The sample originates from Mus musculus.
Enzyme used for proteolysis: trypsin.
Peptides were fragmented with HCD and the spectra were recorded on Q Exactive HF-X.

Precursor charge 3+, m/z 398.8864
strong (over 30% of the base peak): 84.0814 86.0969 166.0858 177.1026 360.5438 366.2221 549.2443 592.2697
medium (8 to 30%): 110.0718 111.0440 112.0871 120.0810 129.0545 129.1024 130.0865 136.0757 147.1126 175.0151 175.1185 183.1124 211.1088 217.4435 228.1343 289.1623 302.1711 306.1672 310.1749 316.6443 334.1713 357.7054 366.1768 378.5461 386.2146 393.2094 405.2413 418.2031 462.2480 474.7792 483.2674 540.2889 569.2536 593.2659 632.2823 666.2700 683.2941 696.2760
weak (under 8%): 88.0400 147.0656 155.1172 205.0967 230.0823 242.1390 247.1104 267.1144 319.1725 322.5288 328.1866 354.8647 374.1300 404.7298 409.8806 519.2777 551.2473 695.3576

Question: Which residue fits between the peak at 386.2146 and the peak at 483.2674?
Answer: The distance between the peaks is 97.0528, which fits the residue mass of proline (P), 97.0528.

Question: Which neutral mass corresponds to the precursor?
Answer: 1193.637 Da. Working: subtract the proton mass 1.00728 from the m/z, then multiply by 3.

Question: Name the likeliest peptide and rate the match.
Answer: DNRLRGPGGPR
Posterior probability: 0.99
Competing matches: none

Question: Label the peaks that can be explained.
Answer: y10+++ (360.5438), L/I immonium (86.0969), y8++ (405.2413), y4+ (386.2146), b9++ (462.2480), precursor-NH3+++ (393.2094), y6+ (540.2889), y1+ (175.1185), y9-NH3++ (474.7792), R-NH3 immonium (112.0871), y5+ (483.2674), b5++ (328.1866), a1+ (88.0400), y9+++ (322.5288), b6-NH3+ (695.3576), y5++ (242.1390)
Another precursor seems to contribute: VM(+15.99)MEGGR (2+, m/z 398.18): b2+ (247.1104), y3+ (289.1623), y4+ (418.2031), y5+ (549.2443), y6+ (696.2760)